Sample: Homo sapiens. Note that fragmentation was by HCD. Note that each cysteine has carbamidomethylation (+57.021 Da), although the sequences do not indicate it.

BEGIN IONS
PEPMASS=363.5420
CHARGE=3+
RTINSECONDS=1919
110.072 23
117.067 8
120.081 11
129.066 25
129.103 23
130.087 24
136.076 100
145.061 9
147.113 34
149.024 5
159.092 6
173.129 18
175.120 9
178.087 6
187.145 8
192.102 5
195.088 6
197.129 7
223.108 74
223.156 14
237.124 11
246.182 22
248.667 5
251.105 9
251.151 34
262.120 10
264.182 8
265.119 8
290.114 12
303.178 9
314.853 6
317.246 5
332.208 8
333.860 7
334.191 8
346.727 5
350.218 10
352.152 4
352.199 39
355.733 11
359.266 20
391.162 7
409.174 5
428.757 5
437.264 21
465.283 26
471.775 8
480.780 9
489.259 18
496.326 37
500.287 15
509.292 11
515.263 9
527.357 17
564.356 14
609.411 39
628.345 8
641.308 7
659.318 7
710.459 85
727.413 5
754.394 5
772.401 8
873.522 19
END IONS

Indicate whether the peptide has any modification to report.
No modification to report.

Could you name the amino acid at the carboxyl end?
K, that is, lysine.

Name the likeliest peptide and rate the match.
{"AGSYTLHIVK": "99%"}

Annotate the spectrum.
147.113 (y1 +K) | 246.182 (y2 +V) | 359.266 (y3 +I) | 496.326 (y4 +H) | 248.667 (y4^2) | 609.411 (y5 +L) | 710.459 (y6 +T) | 355.733 (y6^2) | 873.522 (y7 +Y) | 437.264 (y7^2) | 480.780 (y8^2 +S) | 509.292 (y9^2 +G) | 129.066 (b2 +AG) | 129.103 (y1-H2O) | 130.087 (y1-NH3) | 346.727 (y6-H2O^2) | 471.775 (y8-H2O^2) | 500.287 (y9-H2O^2) | 117.067 (int. GS-CO) | 145.061 (int. GS) | 223.108 (int. SY-CO) | 223.156 (int. LH-CO) | 237.124 (int. YT-CO) | 251.105 (int. SY) | 251.151 (int. LH) | 265.119 (int. YT) | 334.191 (int. TLH-H2O) | 350.218 (int. HIV) | 352.152 (int. SYT) | 352.199 (int. TLH) | 409.174 (int. GSYT) | 465.283 (int. TLHI) | 515.263 (int. YTLH) | 110.072 (immonium H) | 136.076 (immonium Y)